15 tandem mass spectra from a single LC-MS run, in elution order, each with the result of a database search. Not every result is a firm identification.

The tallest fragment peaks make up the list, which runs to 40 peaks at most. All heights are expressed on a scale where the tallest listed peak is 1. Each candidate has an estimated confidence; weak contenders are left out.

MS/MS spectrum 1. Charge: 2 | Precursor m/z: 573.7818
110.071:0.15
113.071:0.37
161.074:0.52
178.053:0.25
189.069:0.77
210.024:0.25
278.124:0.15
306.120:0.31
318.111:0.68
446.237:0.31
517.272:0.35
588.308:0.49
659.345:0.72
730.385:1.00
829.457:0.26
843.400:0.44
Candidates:
- GMEVAAAAGGGGAK (0.99)
Calculated mass: 1145.5499 Da; Precursor error: -0.7 ppm; Protein: Cytochrome c5 (PP_5267, Q88CB4); Measured neutral mass: 1145.549 Da
Peaks accounted for:
  446.237 y6
  517.272 y7
  588.308 y8
  659.345 y9
  730.385 y10
  829.457 y11
  189.069 b2
  318.111 b3
  161.074 a2

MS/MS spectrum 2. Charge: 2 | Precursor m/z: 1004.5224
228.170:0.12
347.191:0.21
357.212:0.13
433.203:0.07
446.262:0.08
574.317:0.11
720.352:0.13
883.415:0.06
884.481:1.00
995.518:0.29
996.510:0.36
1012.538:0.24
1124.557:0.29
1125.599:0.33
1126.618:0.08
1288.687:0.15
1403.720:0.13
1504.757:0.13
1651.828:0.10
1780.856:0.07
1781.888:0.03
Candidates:
- VKEFTDYIQPNVQVAEK (0.99)
Calculated mass: 2007.0313 Da; Precursor error: -0.5 ppm; Protein: Methionine ABC transporter, periplasmic binding protein (metQ, Q88RL7); Measured neutral mass: 2007.030 Da
Peaks accounted for:
  347.191 y3
  446.262 y4
  574.317 y5
  884.481 y8
  1012.538 y9
  1288.687 y11
  1403.720 y12
  1504.757 y13
  1651.828 y14
  1780.856 y15
  228.170 b2
  357.212 b3
  720.352 b6
  883.415 b7
  1124.557 b9
  995.518 parent-H2O(2+)

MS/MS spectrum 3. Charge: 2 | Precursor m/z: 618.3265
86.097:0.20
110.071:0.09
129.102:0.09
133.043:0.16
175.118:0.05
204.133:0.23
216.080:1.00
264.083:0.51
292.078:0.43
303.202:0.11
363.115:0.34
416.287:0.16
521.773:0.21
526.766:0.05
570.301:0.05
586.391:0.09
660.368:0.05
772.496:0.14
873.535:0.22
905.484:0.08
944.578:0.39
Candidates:
- C(cam)MATSVAVLVGK (0.99)
Calculated mass: 1234.6414 Da; Precursor error: -2.4 ppm; Protein: methylmalonate-semialdehyde dehydrogenase (CoA acylating) (mmsA-II, Q88E01); Measured neutral mass: 1234.638 Da
Peaks accounted for:
  204.133 y2
  303.202 y3
  416.287 y4
  586.391 y6
  772.496 y8
  873.535 y9
  944.578 y10
  292.078 b2
  363.115 b3
  129.102 y1-H2O
  133.043 a1
  264.083 a2
  86.097 immonium L/I

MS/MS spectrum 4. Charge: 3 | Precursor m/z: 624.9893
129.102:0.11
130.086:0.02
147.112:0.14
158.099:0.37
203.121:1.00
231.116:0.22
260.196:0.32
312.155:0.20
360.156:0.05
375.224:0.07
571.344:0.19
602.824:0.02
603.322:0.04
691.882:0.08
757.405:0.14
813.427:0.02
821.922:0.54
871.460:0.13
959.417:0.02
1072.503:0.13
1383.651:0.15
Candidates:
- MVEMLNRGEELPVDLK (0.99)
Calculated mass: 1871.9485 Da; Precursor error: -1.3 ppm; Protein: Fumarate hydratase class I (PP_0897, Q88PF3); Measured neutral mass: 1871.946 Da
Peaks accounted for:
  147.112 y1
  260.196 y2
  375.224 y3
  571.344 y5
  691.882 y12(2+)
  757.405 y13(2+)
  821.922 y14(2+)
  871.460 y15(2+)
  231.116 b2
  360.156 b3
  129.102 y1-H2O
  130.086 y1-NH3
  203.121 a2
  312.155 PVD internal

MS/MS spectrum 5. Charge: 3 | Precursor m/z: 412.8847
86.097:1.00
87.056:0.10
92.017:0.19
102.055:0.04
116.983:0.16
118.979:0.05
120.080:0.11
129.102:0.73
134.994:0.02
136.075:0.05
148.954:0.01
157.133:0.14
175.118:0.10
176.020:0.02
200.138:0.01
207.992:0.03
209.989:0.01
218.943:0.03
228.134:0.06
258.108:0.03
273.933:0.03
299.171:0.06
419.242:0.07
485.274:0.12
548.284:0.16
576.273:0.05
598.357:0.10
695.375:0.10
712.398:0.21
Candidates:
- KNADFLEMLR (0.90)
Calculated mass: 1235.6332 Da; Precursor error: -0.8 ppm; Protein: DNA (cytosine-5-)-methyltransferase (PP_3989, Q88FU3); Measured neutral mass: 1235.632 Da
Peaks accounted for:
  175.118 y1
  419.242 y3
  548.284 y4
  576.273 b5
  86.097 immonium L/I
  87.056 immonium N
  102.055 immonium E
  120.080 immonium F

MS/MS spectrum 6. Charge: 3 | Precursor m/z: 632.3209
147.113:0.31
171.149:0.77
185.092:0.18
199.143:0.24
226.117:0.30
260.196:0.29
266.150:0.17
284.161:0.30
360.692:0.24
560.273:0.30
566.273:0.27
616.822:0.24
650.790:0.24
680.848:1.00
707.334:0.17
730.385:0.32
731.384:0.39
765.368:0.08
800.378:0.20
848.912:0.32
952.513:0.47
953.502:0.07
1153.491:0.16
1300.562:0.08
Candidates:
- VVPSVLFC(cam)FDGDQAGRK (0.90)
Calculated mass: 1893.9407 Da; Precursor error: +0.1 ppm; Protein: DNA primase (dnaG, P0A118); Measured neutral mass: 1893.941 Da
Peaks accounted for:
  147.113 y1
  731.384 y7
  1153.491 y10
  1300.562 y11
  650.790 y11(2+)
  707.334 y12(2+)
  800.378 y14(2+)
  848.912 y15(2+)
  566.273 y15(3+)
  199.143 b2
  171.149 a2
  185.092 PS internal
  266.150 VPS-H2O internal
  284.161 VPS internal

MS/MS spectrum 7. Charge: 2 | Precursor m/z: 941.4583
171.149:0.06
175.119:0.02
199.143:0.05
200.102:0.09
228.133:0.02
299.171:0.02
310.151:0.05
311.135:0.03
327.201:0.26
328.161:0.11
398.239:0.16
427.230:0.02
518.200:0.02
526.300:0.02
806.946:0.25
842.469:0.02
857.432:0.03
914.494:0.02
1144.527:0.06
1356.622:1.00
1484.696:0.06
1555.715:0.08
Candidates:
- VVQAQPDSAEAMYFLGR (0.90)
Calculated mass: 1880.9091 Da; Precursor error: -3.7 ppm; Protein: Cytochrome c-type biogenesis protein (cycH, A0A140FWM3); Measured neutral mass: 1880.902 Da
Peaks accounted for:
  175.119 y1
  857.432 y7
  1144.527 y10
  1356.622 y12
  1484.696 y13
  1555.715 y14
  199.143 b2
  327.201 b3
  398.239 b4
  526.300 b5
  171.149 a2
  200.102 QA internal
  228.133 VQ internal
  299.171 VQA internal
  328.161 QAQ internal
  427.230 VQAQ internal

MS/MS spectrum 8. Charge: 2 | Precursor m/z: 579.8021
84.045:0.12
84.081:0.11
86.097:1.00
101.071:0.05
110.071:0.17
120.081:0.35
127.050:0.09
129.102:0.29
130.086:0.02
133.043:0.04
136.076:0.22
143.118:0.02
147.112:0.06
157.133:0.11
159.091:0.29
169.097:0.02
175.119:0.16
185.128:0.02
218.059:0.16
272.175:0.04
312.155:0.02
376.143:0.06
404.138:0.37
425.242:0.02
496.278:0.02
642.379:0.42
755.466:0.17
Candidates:
- C(cam)GWLPVDLAK (0.45)
- C(cam)GWLPVDIAK (0.45)
Mass alone cannot separate the I and L versions.
Measured neutral mass: 1157.590 Da
Peaks accounted for (best match):
  147.112 y1
  642.379 y6
  755.466 y7
  218.059 b2
  404.138 b3
  129.102 y1-H2O
  130.086 y1-NH3
  133.043 a1
  376.143 a3
  157.133 LA-CO internal
  185.128 LA internal
  312.155 PVD internal
  425.242 LPVD internal
  496.278 PVDLA internal
  84.081 immonium K-NH3
  86.097 immonium L/I
  159.091 immonium W

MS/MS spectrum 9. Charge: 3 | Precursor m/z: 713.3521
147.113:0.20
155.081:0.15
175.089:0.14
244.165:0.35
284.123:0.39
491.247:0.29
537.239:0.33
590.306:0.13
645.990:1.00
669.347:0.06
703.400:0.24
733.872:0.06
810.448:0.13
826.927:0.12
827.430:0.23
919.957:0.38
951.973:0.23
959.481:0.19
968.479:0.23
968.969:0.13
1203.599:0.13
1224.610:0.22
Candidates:
- MAPGESVELGGYHFLFQGAK (0.90)
Calculated mass: 2137.0303 Da; Precursor error: +2.0 ppm; Protein: Holocytochrome c synthetase (ccmF, Q88EY0); Measured neutral mass: 2137.034 Da
Peaks accounted for:
  147.113 y1
  810.448 y7
  1224.610 y11
  669.347 y12(2+)
  733.872 y13(2+)
  826.927 y15(2+)
  919.957 y17(2+)
  968.479 y18(2+)
  645.990 y18(3+)
  959.481 y18-H2O(2+)
  175.089 a2
  284.123 PGE internal
  827.430 y15(2+)+i

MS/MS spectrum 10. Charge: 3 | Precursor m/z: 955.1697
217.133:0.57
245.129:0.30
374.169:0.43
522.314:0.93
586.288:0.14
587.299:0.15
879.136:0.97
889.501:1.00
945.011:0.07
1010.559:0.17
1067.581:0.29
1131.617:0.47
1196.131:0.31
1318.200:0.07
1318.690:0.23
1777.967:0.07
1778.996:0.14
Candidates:
- VEPFEGANIEPAALEFTGIKLDHPLR (0.90)
Calculated mass: 2862.4916 Da; Precursor error: -1.5 ppm; Protein: Ribonuclease T (rnt, Q88NW8); Measured neutral mass: 2862.487 Da
Peaks accounted for:
  522.314 y4
  1777.967 y16
  889.501 y16(2+)
  1010.559 y18(2+)
  1067.581 y19(2+)
  1131.617 y21(2+)
  1196.131 y22(2+)
  1318.200 y24(2+)
  879.136 y24(3+)
  945.011 y17-H2O(2+)
  217.133 PF-CO internal
  245.129 PF internal
  374.169 EPF internal

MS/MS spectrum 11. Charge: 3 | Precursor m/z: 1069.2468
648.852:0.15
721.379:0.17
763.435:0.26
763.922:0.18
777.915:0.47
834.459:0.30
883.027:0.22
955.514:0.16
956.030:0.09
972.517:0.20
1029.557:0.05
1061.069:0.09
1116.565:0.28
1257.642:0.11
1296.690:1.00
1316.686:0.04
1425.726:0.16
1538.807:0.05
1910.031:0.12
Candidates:
- IFKNDAEPRDIAAIILEPVQGEGGFLPAPK (0.30)
- IFKNDAEPRDIAAIIIEPVQGEGGFLPAPK (0.30)
Mass alone cannot separate the I and L versions.
Measured neutral mass: 3204.719 Da
Peaks accounted for (best match):
  972.517 y10
  1296.690 y13
  648.852 y13(2+)
  1425.726 y14
  1538.807 y15
  721.379 b13(2+)
  777.915 b14(2+)
  834.459 b15(2+)
  1910.031 b17
  955.514 b17(2+)

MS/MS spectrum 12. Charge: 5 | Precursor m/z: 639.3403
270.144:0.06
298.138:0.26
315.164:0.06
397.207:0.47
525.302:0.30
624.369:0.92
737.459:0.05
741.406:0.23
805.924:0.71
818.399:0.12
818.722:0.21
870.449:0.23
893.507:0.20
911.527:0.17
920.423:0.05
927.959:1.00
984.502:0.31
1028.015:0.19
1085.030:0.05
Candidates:
- KVPAEVLSSLNSIDEPGRLVDTMAAHMALK (0.90)
Calculated mass: 3191.6683 Da; Precursor error: -1.0 ppm; Protein: Lon protease (lon-II, Q88KI8); Measured neutral mass: 3191.665 Da
Peaks accounted for:
  741.406 y7
  805.924 y15(2+)
  870.449 y16(2+)
  927.959 y17(2+)
  984.502 y18(2+)
  1028.015 y19(2+)
  1085.030 y20(2+)
  525.302 b5
  624.369 b6
  737.459 b7
  911.527 b9
  893.507 b9-H2O
  298.138 PAE internal
  315.164 SLN internal
  397.207 VPAE internal

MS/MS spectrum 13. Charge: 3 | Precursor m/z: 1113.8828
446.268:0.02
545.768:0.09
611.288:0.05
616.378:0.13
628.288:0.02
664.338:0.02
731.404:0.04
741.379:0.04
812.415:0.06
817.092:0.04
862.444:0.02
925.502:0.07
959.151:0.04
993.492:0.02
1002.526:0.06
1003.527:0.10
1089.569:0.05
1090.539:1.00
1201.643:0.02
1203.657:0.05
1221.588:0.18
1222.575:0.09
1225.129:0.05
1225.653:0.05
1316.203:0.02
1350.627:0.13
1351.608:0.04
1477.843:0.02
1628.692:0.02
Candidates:
- EAIDQALALKPDVITM(ox)DYEM(ox)PTMDGITAVR (0.85)
Calculated mass: 3338.6084 Da; Precursor error: +5.4 ppm; Measured neutral mass: 3338.627 Da
Peaks accounted for:
  446.268 y4
  616.378 y6
  731.404 y7
  862.444 y8
  628.288 b6
  741.379 b7
  812.415 b8
  925.502 b9
  1477.843 b14
  993.492 b18-H2O(2+)

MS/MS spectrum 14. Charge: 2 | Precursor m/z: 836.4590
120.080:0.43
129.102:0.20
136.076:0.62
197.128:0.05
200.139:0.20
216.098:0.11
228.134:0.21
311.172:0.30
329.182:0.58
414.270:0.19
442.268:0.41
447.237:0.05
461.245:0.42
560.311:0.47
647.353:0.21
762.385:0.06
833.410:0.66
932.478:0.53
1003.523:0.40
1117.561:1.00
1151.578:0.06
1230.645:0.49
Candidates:
- LTNLLNAVADLSGGWK (0.99)
Calculated mass: 1670.8992 Da; Precursor error: +2.6 ppm; Protein: Isoquinoline 1-oxidoreductase, beta subunit (PP_3622, Q88GU5); Measured neutral mass: 1670.903 Da
Peaks accounted for:
  447.237 y4
  647.353 y6
  762.385 y7
  833.410 y8
  932.478 y9
  1003.523 y10
  1117.561 y11
  1230.645 y12
  329.182 b3
  442.268 b4
  129.102 y1-H2O
  197.128 b2-H2O
  311.172 b3-H2O
  414.270 a4
  200.139 NL-CO internal
  216.098 TN internal
  228.134 NL internal

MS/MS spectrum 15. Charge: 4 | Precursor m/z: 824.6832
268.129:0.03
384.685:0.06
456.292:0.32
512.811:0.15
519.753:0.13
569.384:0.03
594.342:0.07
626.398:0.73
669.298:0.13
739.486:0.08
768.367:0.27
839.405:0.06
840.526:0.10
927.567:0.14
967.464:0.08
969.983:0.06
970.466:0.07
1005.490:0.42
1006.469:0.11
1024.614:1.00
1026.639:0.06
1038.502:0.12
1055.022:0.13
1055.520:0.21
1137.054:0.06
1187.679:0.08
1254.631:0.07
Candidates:
- HESPAFVAQAMADNLDKLAVYPSTLGLPALR (0.50)
- HESPAFVAQAMADNLDKLAVYPSTIGLPALR (0.50)
Mass alone cannot separate the I and L versions.
Measured neutral mass: 3294.704 Da
Peaks accounted for (best match):
  456.292 y4
  626.398 y6
  739.486 y7
  840.526 y8
  927.567 y9
  1024.614 y10
  512.811 y10(2+)
  1187.679 y11
  594.342 y11(2+)
  669.298 b6
  768.367 b7
  384.685 b7(2+)
  839.405 b8
  967.464 b9
  1038.502 b10
  519.753 b10(2+)
  1005.490 b19(2+)
  1055.022 b20(2+)
  1055.520 b20(2+)+i

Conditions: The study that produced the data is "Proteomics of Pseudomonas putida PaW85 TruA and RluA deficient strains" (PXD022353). The sample was prepared from Pseudomonas putida KT2440. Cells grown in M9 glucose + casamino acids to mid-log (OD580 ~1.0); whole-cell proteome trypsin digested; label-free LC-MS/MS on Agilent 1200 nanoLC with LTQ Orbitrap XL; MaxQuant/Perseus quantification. Conditions of this sample: strain: PaW85 (KT2440 isogenic); material: whole cells; genotype: truA deletion; medium: M9 glucose + casamino acids; time: mid-log phase. Digestion enzyme: trypsin. Instrument used: LTQ Orbitrap XL.